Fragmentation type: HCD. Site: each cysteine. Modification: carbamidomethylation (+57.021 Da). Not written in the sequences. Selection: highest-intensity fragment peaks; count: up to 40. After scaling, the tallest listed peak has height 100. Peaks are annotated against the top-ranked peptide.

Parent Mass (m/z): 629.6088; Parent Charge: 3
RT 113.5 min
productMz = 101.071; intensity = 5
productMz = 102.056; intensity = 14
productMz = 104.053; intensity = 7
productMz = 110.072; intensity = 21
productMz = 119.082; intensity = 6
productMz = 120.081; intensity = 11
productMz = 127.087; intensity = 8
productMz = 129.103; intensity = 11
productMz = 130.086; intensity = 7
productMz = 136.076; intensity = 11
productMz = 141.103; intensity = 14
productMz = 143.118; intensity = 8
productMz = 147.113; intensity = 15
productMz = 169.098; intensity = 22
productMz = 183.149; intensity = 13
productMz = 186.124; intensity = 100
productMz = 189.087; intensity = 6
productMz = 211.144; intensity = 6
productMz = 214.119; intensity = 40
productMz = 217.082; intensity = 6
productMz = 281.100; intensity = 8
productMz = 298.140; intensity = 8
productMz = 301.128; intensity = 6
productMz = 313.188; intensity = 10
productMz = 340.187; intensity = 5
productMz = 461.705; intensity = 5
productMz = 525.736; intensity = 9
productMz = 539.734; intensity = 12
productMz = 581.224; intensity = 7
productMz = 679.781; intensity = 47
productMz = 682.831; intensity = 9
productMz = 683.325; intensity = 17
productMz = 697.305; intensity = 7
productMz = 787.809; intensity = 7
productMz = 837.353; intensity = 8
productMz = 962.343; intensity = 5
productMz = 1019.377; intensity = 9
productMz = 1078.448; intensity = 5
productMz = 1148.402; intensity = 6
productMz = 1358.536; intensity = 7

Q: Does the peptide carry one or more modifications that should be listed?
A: No, there is none to report.

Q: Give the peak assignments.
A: 281.100: y2, 581.224: y4, 962.343: y7, 1019.377: y8, 1148.402: y9, 1358.536: y11, 679.781: y11++, 787.809: y13++, 837.353: y14++, 214.119: b2, 313.188: b3, 186.124: a2, 183.149: int. PI-CO, 189.087: int. SE-CO, 211.144: int. PI, 217.082: int. SE, 301.128: int. YH, 340.187: int. EPI, 102.056: immonium E, 104.053: immonium M, 110.072: immonium H, 136.076: immonium Y

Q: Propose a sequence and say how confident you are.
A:
* NVVSEPIEGHEDYHMM, near certain

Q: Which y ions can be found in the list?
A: y2, y4, y7, y8, y9, y11, y13 and y14.